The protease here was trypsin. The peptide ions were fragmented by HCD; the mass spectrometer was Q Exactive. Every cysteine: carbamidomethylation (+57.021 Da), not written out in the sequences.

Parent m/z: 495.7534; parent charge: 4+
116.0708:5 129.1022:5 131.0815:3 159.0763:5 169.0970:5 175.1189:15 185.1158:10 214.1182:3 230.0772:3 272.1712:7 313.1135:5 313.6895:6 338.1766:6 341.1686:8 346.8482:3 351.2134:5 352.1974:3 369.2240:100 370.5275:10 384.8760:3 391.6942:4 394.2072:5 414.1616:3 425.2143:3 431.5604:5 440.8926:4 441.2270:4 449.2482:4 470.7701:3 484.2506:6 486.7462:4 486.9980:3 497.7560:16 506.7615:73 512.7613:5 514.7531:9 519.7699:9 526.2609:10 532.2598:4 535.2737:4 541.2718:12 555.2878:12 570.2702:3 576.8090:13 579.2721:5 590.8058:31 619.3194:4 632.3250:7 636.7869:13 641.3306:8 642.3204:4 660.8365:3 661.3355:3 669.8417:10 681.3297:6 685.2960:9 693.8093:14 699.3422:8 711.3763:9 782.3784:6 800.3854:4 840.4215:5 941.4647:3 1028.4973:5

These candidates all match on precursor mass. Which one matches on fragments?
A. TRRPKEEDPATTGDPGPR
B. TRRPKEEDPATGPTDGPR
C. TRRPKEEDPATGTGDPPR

Option: C; peptide: TRRPKEEDPATGTGDPPR. Per candidate, the matched b and y ions number 14 for A, 15 for B and 18 for C.

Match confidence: confident
Labelled peaks: 369.2240 is y3, 506.7615 is b8++, 590.8058 is b10++, 497.7560 is b8-H2O++, 175.1189 is y1, 541.2718 is y5, 555.2878 is b9++, 185.1158 is y3++, 669.8417 is b12++, 370.5275 is b9+++, 341.1686 is y7-H2O++, 699.3422 is y7, 641.3306 is b11++, 632.3250 is b11-H2O++, 272.1712 is y2, 782.3784 is y8-H2O, 681.3297 is y7-H2O, 484.2506 is y4, 338.1766 is b8+++, 394.2072 is b10+++, 351.2134 is y3-H2O, 169.0970 is int. PA, 159.0763 is int. TG, 800.3854 is y8, 391.6942 is y8-H2O++, 642.3204 is y6, 449.2482 is b7++, 131.0815 is int. TG-CO, 661.3355 is b12-H2O++ isotope, 352.1974 is y3-NH3, 660.8365 is b12-H2O++